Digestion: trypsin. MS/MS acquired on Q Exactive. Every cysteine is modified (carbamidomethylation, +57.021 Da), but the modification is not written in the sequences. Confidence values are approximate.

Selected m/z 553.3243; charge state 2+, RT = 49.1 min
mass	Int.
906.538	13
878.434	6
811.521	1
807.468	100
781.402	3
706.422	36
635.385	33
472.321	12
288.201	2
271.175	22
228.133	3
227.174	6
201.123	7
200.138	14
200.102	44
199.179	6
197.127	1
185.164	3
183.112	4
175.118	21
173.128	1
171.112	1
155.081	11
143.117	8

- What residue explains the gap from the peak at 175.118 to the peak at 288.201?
  A residue mass of 113.084, that of leucine or isoleucine (L/I), matches the observed gap of 113.083.

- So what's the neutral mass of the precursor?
  1104.634 Da, i.e. (m/z − 1.00728) × 2.

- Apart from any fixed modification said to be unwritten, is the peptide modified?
  No, there is none to report.

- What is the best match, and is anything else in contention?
  * AGAVTAYALIR (secure)

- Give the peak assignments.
  int. AV-CO 143.117
int. AV 171.112
int. VT-CO 173.128
y1 175.118
int. VT-H2O 183.112
int. LI-CO 199.179
b3 200.102
int. VT 201.123
int. LI 227.174
int. GAV 228.133
y2-NH3 271.175
y2 288.201
y4 472.321
y5 635.385
y6 706.422
y7 807.468
y8 906.538

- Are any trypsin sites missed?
  Count: 0.

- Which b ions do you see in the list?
  b3.

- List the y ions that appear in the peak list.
  y1, y2, y4, y5, y6, y7 and y8.

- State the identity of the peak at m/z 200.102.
  Ion: b3. m/z: 200.102. Corresponds to the first 3 residues (AGA), charge 1+.